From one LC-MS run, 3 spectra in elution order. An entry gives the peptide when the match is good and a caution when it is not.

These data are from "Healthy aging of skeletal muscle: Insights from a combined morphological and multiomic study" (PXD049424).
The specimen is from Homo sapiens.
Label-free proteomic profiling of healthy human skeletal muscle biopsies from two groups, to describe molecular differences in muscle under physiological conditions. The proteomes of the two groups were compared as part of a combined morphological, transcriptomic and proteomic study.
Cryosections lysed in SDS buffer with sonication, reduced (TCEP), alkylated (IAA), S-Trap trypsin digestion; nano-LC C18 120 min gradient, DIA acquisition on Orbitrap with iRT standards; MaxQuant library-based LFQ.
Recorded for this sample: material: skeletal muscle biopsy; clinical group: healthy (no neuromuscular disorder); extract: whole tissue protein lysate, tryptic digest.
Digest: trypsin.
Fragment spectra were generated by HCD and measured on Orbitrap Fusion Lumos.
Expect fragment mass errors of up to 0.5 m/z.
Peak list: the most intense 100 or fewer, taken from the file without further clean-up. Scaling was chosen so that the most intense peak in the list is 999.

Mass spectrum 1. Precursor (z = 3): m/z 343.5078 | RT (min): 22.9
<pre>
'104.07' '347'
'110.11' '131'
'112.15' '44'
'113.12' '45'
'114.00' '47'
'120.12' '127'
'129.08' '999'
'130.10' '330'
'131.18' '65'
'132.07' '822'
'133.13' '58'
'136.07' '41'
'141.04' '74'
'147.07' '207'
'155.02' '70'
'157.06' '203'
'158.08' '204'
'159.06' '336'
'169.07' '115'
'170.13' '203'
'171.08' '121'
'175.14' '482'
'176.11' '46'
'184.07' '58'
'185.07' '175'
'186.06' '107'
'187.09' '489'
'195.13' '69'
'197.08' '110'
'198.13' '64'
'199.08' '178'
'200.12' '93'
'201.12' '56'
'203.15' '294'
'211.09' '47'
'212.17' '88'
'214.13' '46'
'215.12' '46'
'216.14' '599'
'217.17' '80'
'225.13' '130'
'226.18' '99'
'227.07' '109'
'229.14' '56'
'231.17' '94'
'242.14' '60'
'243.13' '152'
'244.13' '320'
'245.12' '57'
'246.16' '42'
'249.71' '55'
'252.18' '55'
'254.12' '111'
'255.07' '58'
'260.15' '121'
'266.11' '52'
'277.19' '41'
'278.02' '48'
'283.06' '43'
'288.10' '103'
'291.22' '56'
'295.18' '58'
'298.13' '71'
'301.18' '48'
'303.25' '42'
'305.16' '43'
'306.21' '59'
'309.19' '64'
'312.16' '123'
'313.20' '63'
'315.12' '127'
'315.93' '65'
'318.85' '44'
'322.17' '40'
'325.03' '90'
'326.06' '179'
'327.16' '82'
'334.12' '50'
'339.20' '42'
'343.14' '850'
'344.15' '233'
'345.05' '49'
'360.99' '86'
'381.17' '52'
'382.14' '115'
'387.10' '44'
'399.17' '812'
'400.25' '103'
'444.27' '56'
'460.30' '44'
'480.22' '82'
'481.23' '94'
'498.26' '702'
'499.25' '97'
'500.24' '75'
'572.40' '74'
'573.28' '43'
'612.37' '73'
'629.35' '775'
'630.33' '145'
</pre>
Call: none found

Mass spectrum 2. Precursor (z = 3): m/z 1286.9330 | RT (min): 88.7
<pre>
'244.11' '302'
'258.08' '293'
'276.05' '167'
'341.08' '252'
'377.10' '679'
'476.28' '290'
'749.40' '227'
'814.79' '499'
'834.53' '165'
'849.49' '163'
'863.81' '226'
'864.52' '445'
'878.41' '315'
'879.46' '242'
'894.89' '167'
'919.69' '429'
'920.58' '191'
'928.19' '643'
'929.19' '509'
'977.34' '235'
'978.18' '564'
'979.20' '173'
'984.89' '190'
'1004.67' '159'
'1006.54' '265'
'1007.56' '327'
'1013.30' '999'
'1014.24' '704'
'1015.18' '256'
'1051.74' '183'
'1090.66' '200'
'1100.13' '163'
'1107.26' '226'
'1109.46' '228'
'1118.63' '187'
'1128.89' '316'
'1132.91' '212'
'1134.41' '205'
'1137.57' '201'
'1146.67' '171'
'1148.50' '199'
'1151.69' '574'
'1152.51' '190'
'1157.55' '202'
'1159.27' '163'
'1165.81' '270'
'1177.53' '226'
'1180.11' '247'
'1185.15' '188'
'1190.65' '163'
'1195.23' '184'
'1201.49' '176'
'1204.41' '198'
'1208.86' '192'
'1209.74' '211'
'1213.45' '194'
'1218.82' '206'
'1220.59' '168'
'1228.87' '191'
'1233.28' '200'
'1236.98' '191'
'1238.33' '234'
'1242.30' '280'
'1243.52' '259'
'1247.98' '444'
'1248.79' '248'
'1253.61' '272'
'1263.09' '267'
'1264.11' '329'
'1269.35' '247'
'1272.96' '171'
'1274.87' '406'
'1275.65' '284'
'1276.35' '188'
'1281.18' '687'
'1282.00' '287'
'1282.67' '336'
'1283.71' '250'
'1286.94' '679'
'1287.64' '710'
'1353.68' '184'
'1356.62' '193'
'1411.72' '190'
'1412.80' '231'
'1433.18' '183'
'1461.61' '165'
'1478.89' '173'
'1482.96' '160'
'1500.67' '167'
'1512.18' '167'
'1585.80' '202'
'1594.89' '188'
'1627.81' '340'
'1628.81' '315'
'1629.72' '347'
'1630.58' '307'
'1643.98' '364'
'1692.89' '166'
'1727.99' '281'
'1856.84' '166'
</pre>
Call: FTCSAVNEAGTVSTSCYLAVQVSEEFEKETTAVTEK, probability 90%
Assigned peaks: 276.05: y2+, 377.10: y3+, 476.28: y4+, 749.40: y7+, 878.41: y8+, 1006.54: y9+, 1282.67: y11+, 1411.72: y12+, 1627.81: y14+, 928.19: y16++, 1013.30: y18++, 1204.41: y34+++, 258.08: y2-H2O+, 1118.63: y10-NH3+, 1353.68: b26-H2O++, 1856.84: b35++ or y35++, 1281.18: precursor-H2O+++, 1283.71: y11+ iso1, 1628.81: y14+ iso1

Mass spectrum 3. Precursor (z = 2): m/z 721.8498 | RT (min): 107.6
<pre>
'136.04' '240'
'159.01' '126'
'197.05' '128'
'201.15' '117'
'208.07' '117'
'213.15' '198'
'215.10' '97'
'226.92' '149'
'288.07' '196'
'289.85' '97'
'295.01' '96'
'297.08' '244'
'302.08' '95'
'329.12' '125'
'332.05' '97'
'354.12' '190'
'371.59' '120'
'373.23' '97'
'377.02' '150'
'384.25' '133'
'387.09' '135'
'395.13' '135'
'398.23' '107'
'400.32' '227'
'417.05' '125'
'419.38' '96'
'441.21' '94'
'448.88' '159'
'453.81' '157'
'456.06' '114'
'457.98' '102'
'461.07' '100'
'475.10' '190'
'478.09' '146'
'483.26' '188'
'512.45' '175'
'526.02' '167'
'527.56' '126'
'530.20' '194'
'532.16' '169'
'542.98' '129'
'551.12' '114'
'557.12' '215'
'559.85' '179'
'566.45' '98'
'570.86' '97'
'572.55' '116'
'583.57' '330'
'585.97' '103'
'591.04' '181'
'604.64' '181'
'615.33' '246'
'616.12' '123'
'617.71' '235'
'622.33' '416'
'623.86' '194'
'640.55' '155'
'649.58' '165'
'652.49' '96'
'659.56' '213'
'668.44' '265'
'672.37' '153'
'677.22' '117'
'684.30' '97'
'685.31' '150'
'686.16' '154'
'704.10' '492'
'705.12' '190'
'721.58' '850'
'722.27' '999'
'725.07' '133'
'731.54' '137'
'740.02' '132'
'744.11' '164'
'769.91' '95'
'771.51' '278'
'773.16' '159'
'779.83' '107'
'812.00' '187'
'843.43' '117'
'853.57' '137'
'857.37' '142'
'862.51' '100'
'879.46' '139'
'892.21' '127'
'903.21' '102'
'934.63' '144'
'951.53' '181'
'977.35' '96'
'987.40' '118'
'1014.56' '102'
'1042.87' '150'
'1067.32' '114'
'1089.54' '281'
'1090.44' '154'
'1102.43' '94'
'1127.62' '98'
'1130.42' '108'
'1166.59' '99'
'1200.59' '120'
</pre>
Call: no peptide assigned